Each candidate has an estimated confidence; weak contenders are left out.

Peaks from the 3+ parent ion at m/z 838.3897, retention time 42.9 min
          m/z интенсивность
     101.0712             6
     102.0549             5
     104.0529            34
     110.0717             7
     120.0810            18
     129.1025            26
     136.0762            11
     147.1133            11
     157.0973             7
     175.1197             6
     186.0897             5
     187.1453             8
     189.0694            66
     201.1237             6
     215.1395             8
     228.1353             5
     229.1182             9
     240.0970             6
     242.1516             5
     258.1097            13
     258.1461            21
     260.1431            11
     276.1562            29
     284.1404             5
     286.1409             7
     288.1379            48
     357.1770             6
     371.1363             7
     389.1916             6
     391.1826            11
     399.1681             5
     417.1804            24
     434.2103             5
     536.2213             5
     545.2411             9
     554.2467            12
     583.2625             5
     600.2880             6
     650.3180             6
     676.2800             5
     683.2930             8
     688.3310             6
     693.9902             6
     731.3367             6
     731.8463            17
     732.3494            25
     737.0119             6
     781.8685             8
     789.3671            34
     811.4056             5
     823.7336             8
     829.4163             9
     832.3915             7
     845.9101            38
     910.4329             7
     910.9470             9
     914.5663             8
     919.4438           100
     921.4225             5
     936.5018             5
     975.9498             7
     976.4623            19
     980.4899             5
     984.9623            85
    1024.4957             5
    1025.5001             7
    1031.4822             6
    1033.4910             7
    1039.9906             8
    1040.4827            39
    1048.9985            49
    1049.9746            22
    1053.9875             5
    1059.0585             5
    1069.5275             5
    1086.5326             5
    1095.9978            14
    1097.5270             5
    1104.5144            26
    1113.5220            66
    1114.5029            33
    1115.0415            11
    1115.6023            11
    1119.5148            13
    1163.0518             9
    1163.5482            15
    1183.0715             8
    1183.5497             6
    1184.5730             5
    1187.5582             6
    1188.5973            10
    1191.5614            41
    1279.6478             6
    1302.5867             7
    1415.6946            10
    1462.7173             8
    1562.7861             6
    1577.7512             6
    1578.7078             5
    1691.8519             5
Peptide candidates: {"MGVEQMFIDYFQRGKEYDEK": "near certain"}
Modifications: none; Formula: C112H165N27O35S2; Theoretical neutral mass: 2512.1403 Da; Error: +2.8 ppm; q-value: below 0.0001; Precursor neutral mass: 2512.147 Da
Assigned peaks: 101.07 (imm(Q)), 102.05 (imm(E)), 104.05 (imm(M)), 120.08 (imm(F)), 129.10 (y1-18), 136.08 (imm(Y)), 147.11 (y1), 157.10 (GV internal), 189.07 (b2), 201.12 (VE-28 internal), 229.12 (VE internal), 240.10 (EQ-18 internal), 258.11 (EQ internal), 258.15 (y2-18), 260.14 (a3), 276.16 (y2), 286.14 (GVE internal), 288.14 (b3), 357.18 (VEQ internal), 391.18 (y3), 399.17 (b4-18), 417.18 (b4), 536.22 (EQMF internal), 545.24 (b5), 554.25 (y4), 650.32 (y10(2+)), 676.28 (b6), 683.29 (y5), 731.85 (y11(2+)), 732.35 (y11(2+)+i), 789.37 (y12(2+)), 832.39 (prec-18(3+)), 845.91 (y13(2+)), 910.43 (y14-18(2+)), 919.44 (y14(2+)), 975.95 (y15-18(2+)), 976.46 (y15-17(2+)), 984.96 (y15(2+)), 1024.50 (y8), 1025.50 (y8+i), 1039.99 (y16-18(2+)), 1040.48 (y16-17(2+)), 1049.00 (y16(2+)), 1104.51 (y17-18(2+)), 1113.52 (y17(2+)), 1119.51 (b18(2+)), 1163.05 (y18(2+)), 1163.55 (y18(2+)+i), 1191.56 (y19(2+)), 1462.72 (y11)

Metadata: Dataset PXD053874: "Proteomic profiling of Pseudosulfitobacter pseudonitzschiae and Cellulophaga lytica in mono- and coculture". Species listed for the study: Cellulophaga lytica and Pseudosulfitobacter pseudonitzschiae. Sample conditions: material: cells from agar colonies; medium: RMAR agar (1.2% agar). Protein digestion was performed with trypsin. MS2 spectra: HCD, acquired on Orbitrap Exploris 480.